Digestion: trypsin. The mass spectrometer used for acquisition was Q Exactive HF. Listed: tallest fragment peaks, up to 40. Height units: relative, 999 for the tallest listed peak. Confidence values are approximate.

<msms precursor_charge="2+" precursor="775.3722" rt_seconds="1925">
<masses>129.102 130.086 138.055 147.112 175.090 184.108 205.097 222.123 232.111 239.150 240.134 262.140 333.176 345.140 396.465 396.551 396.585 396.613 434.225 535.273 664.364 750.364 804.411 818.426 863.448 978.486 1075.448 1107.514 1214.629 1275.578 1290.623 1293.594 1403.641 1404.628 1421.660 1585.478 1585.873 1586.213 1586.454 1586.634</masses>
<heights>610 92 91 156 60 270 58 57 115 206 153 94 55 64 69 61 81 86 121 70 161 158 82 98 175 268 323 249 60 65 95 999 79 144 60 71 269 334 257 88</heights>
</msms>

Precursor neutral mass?
Take the m/z, subtract 1.00728, multiply what remains by 2, and you get 1548.730 Da.

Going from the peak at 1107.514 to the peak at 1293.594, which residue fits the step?
The residue mass of tryptophan (W) is 186.079, which matches the gap of 186.080.

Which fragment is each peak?
129.102 is y1-H2O; 130.086 is y1-NH3; 147.112 is y1; 239.150 is b2-H2O; 240.134 is b2-NH3; 262.140 is y2; 333.176 is y3; 434.225 is y4; 535.273 is y5; 750.364 is y7; 863.448 is y8; 978.486 is y9; 1107.514 is y10; 1275.578 is y11-H2O; 1293.594 is y11; 1403.641 is b12; 1404.628 is y12-NH3; 1421.660 is y12

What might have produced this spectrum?
KQWEDLNTTTADK (0.90)